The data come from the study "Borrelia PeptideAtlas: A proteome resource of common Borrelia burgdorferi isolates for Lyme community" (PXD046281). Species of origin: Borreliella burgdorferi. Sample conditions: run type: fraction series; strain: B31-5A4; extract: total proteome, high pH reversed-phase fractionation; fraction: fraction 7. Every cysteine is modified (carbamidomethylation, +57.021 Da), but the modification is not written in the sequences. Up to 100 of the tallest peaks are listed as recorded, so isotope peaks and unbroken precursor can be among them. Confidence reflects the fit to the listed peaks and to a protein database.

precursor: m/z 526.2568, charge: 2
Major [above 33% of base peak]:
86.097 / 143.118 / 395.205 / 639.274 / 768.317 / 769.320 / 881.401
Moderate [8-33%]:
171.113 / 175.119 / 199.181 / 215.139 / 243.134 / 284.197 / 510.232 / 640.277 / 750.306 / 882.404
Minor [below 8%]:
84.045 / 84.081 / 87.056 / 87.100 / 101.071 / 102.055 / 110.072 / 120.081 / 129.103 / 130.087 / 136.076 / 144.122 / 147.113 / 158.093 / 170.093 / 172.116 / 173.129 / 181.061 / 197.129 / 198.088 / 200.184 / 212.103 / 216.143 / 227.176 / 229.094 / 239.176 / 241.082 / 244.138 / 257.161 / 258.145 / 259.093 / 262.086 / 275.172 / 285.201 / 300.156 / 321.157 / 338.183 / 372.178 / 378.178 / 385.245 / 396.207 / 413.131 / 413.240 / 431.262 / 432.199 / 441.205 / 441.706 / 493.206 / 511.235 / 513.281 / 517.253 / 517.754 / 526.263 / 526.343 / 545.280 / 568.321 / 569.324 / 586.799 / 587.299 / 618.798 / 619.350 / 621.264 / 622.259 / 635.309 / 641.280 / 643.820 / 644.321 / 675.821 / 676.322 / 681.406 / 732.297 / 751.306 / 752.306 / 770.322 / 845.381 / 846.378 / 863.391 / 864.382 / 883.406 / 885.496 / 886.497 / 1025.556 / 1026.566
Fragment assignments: nothing assigned
Call: no peptide assigned
Neutral mass: 1050.499 Da